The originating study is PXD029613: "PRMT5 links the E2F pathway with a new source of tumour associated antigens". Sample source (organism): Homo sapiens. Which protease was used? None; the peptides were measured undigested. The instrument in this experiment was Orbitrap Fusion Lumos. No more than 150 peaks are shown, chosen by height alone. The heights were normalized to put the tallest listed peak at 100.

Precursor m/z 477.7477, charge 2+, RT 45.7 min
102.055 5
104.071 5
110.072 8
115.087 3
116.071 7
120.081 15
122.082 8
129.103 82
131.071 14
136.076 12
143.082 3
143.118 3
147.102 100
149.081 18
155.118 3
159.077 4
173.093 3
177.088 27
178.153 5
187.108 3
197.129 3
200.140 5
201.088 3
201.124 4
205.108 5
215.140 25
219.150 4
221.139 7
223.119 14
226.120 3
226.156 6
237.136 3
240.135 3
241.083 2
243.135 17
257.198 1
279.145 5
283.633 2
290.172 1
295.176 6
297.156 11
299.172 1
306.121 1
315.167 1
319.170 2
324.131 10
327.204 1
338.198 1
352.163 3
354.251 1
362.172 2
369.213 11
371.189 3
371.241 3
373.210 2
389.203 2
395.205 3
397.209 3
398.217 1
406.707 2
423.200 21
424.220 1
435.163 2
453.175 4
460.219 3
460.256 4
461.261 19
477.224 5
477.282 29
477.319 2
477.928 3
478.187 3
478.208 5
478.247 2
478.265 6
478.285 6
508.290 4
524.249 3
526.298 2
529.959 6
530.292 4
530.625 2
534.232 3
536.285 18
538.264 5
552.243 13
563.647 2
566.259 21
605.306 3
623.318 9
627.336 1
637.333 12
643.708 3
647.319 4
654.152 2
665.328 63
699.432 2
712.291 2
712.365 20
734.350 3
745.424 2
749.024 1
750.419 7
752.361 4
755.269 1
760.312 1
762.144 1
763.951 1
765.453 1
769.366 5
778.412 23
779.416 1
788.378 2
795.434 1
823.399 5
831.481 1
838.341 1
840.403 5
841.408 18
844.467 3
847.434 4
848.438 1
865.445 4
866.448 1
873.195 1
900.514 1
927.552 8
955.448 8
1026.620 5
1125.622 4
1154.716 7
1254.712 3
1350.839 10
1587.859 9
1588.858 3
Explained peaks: 177.09 -> y2, 290.17 -> y3, 526.30 -> y5, 712.37 -> y7, 841.41 -> y8, 243.14 -> b2, 566.26 -> b5, 283.63 -> b5++, 665.33 -> b6, 778.41 -> b7, 865.45 -> b8, 159.08 -> y2-H2O, 508.29 -> y5-H2O, 623.32 -> y6-H2O, 823.40 -> y8-H2O, 647.32 -> b6-H2O, 847.43 -> b8-H2O, 424.22 -> b8-H2O++, 215.14 -> a2, 538.26 -> a5, 637.33 -> a6, 750.42 -> a7, 324.13 -> int(ADH), 352.16 -> int(DHV), 423.20 -> int(ADHV), 453.18 -> int(EADH), 102.06 -> imm(E), 110.07 -> imm(H), 779.42 -> b7 isotope, 848.44 -> b8-H2O isotope, 866.45 -> b8 isotope
Putative IDs: {"LEADHVISA": "99%"}
Mods: none; Molecular formula: C41H67N11O15; Calculated monoisotopic mass: 953.4818 Da; Matched intensity: 34%; Cleavages seen: 7 of 8; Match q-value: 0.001; From protein: Protoporphyrinogen oxidase (PPOX, P50336); Residues: 277-285; Order not shown by the fragments: A3-D4